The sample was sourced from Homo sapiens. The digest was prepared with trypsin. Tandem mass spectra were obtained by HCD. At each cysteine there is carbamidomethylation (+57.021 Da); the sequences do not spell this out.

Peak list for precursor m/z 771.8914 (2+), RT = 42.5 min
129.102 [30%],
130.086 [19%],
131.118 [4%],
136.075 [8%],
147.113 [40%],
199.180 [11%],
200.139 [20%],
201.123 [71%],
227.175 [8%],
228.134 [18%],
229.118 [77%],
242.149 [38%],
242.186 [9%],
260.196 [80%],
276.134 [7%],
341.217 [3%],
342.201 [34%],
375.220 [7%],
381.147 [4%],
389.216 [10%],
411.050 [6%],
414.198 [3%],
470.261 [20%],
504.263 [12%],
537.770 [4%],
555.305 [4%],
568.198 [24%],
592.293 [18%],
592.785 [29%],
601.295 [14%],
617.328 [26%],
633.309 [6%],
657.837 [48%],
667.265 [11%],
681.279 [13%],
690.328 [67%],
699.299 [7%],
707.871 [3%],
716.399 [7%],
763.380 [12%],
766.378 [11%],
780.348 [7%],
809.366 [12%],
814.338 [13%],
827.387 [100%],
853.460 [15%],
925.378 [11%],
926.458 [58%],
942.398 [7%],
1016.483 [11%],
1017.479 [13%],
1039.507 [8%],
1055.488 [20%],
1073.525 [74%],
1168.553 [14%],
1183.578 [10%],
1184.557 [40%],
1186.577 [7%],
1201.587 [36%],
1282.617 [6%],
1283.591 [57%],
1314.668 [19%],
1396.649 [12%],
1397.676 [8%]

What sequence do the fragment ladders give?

The precursor ion at m/z 771.8914 carries charge 2+, so its neutral mass is 1541.768 Da.

The y-ion series, read from the C-terminus, with a start of 19.018 (water plus a proton):
y1 147.113: +128.095 = K
y2 260.196: +113.083 = L/I
y3 375.220: +115.024 = D
y4 504.263: +129.043 = E
y5 633.309: +129.046 = E
y6 690.328: +57.019 = G
y7 827.387: +137.059 = H
y8 926.458: +99.071 = V
y9 1073.525: +147.067 = F
y10 1201.587: +128.062 = Q
y11 1314.668: +113.081 = L/I
From: last y ion; to: whole peptide (MH+); difference: 228.11 = possibly D + L/I, or E + V, or M + P (order not shown)

In the b series, reading runs from the N-terminus and begins at a proton (1.007):
b2 229.118: +228.111 = possibly D + L/I, or E + V, or M + P (order not shown)
b3 342.201: +113.083 = L/I
b4 470.261: +128.060 = Q
b5 617.328: +147.067 = F
b6 716.399: +99.071 = V
b7 853.460: +137.061 = H
b? 1168.553: +315.093 = a stretch that the mass alone does not identify
b? 1283.591: +115.038 = D
Delta mass, final b ion to full peptide (MH+ minus water): 241.17 = possibly K + L/I (order not shown)

Sequence with mass gaps: [228.111]LQFVHGEEDLK. I and L are not distinguished.

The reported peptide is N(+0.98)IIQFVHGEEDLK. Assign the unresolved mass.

228.111 Da is N(+0.98)I, whose residues add up to 228.111.
Its calculated mass is 1541.773 Da, and the precursor gives 1541.768.

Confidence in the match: very strong, 99%
Ion assignments: 129.102 y1-H2O | 130.086 y1-NH3 | 147.113 y1 | 199.180 int. II-CO | 201.123 a2 | 227.175 int. II | 229.118 b2 | 242.149 int. IQ | 242.186 y2-H2O | 260.196 y2 | 276.134 int. QF | 342.201 b3 | 375.220 y3 | 389.216 int. IQF | 414.198 y7++ | 470.261 b4 | 504.263 y4 | 592.293 y10-H2O++ | 592.785 y10-NH3++ | 601.295 y10++ | 617.328 b5 | 633.309 y5 | 657.837 y11++ | 690.328 y6 | 716.399 b6 | 763.380 p-NH3++ | 827.387 y7 | 853.460 b7 | 926.458 y8 | 1073.525 y9 | 1168.553 b10 | 1183.578 y10-H2O | 1184.557 y10-NH3 | 1201.587 y10 | 1283.591 b11 | 1314.668 y11